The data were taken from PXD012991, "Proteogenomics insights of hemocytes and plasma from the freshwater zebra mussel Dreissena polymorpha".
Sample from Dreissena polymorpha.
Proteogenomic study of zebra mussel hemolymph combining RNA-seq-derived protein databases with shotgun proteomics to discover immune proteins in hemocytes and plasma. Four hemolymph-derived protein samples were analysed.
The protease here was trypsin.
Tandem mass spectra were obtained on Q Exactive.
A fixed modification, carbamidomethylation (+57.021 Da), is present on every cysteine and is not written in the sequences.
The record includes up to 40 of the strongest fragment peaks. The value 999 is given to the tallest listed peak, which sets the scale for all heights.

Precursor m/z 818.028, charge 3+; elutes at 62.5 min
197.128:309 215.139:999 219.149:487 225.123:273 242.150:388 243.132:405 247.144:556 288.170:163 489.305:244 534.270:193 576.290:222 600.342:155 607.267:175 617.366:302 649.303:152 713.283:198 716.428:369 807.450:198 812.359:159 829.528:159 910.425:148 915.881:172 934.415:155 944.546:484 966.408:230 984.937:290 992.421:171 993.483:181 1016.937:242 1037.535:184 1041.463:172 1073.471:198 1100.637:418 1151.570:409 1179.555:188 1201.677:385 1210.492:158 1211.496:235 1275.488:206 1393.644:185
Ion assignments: 215.139 a2, 225.123 b2-H2O, 243.132 b2, 534.270 y4-CH4SO, 713.283 y5, 812.359 y6, 992.421 b17²⁺
Interpretation: ELLTTM(+15.99)GDRFTDDEVDEM(+15.99)FR
Reliability: weak, 60%
Also possible: another sequence or form (weak, 40%)
Neutral mass: 2451.062 Da
Probable second peptide in the scan: LQVEHTVTENVTGVDLVQTQIK (3+, m/z 817.78): 242.150 b2, 489.305 y4, 617.366 y5, 716.428 y6, 944.546 y8, 1100.637 y10, 1151.570 b10, 1201.677 y11